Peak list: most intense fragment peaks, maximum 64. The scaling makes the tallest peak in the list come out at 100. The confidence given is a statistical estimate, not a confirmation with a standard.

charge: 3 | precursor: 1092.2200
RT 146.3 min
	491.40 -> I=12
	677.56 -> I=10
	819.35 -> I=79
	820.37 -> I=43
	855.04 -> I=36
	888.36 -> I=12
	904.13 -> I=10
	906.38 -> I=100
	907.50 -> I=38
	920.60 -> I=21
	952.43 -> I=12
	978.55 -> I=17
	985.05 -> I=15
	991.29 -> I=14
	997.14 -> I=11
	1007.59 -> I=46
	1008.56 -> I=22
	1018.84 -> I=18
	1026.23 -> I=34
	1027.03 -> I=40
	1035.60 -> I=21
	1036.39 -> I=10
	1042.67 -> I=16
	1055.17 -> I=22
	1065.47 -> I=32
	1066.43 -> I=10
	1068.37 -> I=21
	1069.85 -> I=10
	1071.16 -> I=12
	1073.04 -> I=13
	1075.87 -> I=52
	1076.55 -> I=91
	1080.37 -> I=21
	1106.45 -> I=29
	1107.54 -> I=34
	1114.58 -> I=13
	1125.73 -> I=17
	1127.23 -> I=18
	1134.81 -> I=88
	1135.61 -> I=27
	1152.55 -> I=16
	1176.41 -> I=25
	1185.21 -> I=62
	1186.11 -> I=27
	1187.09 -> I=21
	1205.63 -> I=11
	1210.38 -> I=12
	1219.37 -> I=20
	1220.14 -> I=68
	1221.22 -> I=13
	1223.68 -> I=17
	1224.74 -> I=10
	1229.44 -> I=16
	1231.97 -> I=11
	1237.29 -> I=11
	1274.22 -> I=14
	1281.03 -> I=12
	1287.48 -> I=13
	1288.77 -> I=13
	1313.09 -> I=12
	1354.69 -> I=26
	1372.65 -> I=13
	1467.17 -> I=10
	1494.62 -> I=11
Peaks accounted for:
819.35 y7
906.38 y8
1007.59 y9
1106.45 y10
1026.23 y16(2+)
952.43 b6
1065.47 b7
1152.55 b8
1223.68 b9
1354.69 b10
855.04 b11(2+)
920.60 b12(2+)
985.05 b13(2+)
1035.60 b14(2+)
1134.81 b16(2+)
1185.21 b17(2+)
888.36 y8-H2O
1125.73 b16-H2O(2+)
1205.63 y11 or b9-H2O
1494.62 y24(2+) or b23(2+)
820.37 y7 iso1
907.50 y8 iso1
1008.56 y9 iso1
1066.43 b7 iso1
1224.74 b9 iso1
Best hit: (+229.16)-GQPLC(+125.05)VLSAMK(+226.08)METVVTSPM(+15.99)EGTIR - 75%; or (+229.16)-GQPLC(+125.05)VLSAMK(+226.08)METVVTSP(+15.99)MEGTIR - 15%
These differ only in where the modification sits.

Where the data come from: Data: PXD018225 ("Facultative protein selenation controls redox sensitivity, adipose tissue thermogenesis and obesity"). The material is from Mus musculus. Protease: trypsin. How were the spectra acquired? On LTQ Orbitrap Velos, using CID. Fragment tolerance: 0.5 m/z.